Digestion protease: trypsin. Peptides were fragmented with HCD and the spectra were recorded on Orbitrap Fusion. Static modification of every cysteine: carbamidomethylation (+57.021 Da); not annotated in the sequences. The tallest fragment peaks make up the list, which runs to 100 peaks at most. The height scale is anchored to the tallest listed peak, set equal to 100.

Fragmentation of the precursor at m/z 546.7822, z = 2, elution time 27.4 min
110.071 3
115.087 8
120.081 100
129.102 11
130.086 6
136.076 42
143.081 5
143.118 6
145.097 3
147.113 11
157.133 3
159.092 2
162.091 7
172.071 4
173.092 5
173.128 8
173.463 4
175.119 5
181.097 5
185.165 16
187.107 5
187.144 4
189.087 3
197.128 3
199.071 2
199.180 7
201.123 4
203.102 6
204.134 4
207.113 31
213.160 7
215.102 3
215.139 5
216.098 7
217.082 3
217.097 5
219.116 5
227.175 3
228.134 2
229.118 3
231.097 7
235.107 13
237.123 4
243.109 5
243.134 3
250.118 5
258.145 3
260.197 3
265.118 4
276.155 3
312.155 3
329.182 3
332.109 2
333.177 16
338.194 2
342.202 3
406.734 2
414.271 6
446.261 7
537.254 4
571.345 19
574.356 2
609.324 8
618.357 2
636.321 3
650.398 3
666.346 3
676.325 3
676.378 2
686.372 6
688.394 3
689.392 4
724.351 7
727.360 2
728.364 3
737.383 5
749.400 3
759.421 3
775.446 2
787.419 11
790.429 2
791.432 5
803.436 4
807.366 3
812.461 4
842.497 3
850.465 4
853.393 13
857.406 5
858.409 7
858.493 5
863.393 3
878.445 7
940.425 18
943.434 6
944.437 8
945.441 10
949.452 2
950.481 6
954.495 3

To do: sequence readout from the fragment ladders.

The neutral mass calculated from the precursor m/z 546.7822 and charge 2+ is 1091.550 Da.

y series, reading in from the C-terminus, initial value water plus a proton (19.018):
y1 147.113: +128.095 = K
y2 260.197: +113.084 = L/I
y(n) 571.345: +311.148 = a gap, not read here
y(n) 686.372: +115.027 = D
y(n) 787.419: +101.047 = T
y(n) 950.481: +163.062 = Y
The whole peptide (MH+) lies 142.08 above the last y ion, matching perhaps A + A

That gives [142.08 Da]YTD[311.148 Da]LK; these steps do not settle the rest. Mass does not tell L from I, so L stands for either.

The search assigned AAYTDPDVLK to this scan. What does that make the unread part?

AA weighs 142.074, for the gap of 142.08.
PDV weighs 311.148, for the gap of 311.148.
Calculated mass 1091.550 Da; observed 1091.550 Da.

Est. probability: 99%
Ions assigned: 147.113 [y1] | 260.197 [y2] | 571.345 [y5] | 686.372 [y6] | 787.419 [y7] | 950.481 [y8] | 143.081 [b2] | 129.102 [y1-H2O] | 130.086 [y1-NH3] | 115.087 [a2] | 136.076 [Y immonium]